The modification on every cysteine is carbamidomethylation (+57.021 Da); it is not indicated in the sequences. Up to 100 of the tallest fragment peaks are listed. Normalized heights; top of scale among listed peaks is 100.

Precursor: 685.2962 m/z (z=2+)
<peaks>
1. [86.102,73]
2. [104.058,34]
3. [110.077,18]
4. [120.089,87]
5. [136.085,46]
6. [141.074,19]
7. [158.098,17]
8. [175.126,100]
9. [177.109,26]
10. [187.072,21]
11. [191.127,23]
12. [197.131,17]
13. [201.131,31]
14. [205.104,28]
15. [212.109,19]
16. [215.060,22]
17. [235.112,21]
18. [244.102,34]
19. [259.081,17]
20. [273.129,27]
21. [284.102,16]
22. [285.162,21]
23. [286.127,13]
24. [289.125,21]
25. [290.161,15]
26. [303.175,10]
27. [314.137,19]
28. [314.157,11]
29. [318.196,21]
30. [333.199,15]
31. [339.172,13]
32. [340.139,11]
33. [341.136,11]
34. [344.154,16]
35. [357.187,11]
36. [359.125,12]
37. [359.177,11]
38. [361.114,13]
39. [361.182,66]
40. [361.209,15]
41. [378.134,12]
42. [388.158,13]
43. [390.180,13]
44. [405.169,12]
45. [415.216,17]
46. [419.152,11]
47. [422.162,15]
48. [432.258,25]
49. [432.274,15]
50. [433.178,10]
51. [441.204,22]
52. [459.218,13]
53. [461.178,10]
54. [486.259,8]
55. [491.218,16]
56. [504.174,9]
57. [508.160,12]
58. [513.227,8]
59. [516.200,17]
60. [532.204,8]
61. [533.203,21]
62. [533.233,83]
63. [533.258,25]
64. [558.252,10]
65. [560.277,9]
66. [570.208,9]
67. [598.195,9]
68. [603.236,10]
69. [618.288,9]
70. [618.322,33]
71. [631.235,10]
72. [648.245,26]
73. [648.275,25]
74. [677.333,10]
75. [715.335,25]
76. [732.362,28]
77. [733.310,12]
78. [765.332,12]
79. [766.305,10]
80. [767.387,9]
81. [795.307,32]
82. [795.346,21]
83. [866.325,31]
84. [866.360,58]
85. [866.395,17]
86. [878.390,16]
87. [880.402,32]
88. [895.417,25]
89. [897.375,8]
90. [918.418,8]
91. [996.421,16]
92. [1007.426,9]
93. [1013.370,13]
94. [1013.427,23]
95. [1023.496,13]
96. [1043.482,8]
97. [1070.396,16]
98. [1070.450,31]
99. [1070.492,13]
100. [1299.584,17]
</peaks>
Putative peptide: ADLGFAFDGDADR
Probability correct: 99%
Mods: none
Chemical formula: C59H84N16O22
Calculated mass: 1368.5946 Da
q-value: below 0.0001
Taxon: Helicobacter pylori
Stretches of unproven order: A1-D2, G9-D10, A11-R13
Marked peaks:
- y5, 533.233
- y3, 361.182
- y8, 866.360
- y10, 1070.450
- y2-NH3, 273.129
- y6, 648.245
- y9, 1013.427
- b2, 187.072
- y7, 795.346
- y5-NH3, 516.200
- y1-NH3, 158.098
- y9-NH3, 996.421
- y3-NH3, 344.154
- b4-H2O, 339.172
- int DGDA, 359.125
- b4, 357.187
- y6-NH3, 631.235
Probable second peptide in the scan: ACEM[+15.9949]QNGGGCFNLGAMQYNGEGVTR [z=4] - b3 361.114, y4 432.258, b4 508.160, y6 618.322, y7 732.362, y8 895.417, y9 1023.496

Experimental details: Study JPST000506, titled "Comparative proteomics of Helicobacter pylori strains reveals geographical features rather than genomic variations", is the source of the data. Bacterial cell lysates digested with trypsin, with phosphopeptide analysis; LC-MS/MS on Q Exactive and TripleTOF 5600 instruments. Sample details: organism: Helicobacter pylori. Proteins were digested with trypsin.